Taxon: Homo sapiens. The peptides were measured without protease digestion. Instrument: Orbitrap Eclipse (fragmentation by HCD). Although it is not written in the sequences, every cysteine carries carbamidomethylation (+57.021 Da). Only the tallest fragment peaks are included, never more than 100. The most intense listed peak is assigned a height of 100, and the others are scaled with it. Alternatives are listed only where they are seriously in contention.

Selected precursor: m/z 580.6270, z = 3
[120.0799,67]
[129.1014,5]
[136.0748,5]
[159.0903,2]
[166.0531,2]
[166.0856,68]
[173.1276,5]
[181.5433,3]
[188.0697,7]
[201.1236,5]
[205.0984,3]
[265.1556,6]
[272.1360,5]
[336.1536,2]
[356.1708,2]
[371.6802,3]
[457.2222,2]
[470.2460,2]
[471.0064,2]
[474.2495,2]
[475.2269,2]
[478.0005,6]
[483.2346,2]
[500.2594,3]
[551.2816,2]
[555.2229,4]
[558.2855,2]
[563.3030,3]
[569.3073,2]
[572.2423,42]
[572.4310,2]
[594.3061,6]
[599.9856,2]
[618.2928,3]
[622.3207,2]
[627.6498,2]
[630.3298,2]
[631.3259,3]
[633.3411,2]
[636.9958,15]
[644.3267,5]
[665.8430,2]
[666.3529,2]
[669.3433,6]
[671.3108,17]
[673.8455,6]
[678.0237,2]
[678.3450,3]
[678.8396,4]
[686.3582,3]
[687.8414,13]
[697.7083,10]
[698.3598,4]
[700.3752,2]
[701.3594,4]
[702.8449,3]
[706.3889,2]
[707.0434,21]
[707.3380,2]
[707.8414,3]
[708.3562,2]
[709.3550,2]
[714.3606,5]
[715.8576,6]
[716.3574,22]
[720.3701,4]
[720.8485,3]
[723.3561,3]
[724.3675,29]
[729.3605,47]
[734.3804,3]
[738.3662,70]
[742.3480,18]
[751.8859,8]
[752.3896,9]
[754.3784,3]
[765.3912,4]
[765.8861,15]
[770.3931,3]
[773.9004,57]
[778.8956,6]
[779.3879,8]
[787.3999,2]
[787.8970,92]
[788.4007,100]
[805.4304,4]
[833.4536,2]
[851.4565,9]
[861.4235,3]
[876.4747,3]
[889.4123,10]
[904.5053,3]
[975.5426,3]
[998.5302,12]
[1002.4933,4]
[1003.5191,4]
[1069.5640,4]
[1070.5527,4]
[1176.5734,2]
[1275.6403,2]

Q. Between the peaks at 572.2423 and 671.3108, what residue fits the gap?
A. The peaks are 99.0685 apart, matching valine (V) with residue mass 99.0684.

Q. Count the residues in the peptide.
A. 16 amino acid residues.

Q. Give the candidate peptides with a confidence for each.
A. RDGAGDVAFIRESTVF (firm, 99%)

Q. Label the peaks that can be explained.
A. [(120.08, "imm. F"), (166.09, "y1"), (173.13, "int TV-28"), (201.12, "int TV"), (265.16, "y2"), (272.14, "b2"), (336.15, "b7^2+"), (371.68, "b8^2+"), (457.22, "b5"), (555.22, "b6-17"), (572.24, "b6"), (633.34, "y11-18^2+"), (644.33, "b12^2+"), (671.31, "b7"), (678.84, "b13-18^2+"), (687.84, "b13^2+"), (720.37, "y6-18"), (729.36, "b14-18^2+"), (738.37, "y6"), (742.35, "b8"), (778.90, "b15-18^2+"), (779.39, "b15-17^2+"), (787.90, "b15^2+"), (788.40, "b15^2+ iso1"), (833.45, "y7-18"), (851.46, "y7"), (861.42, "a9"), (889.41, "b9"), (998.53, "y8"), (1002.49, "b10"), (1069.56, "y9")]

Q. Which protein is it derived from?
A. Lactotransferrin (LTF, P02788), residues 219 to 234.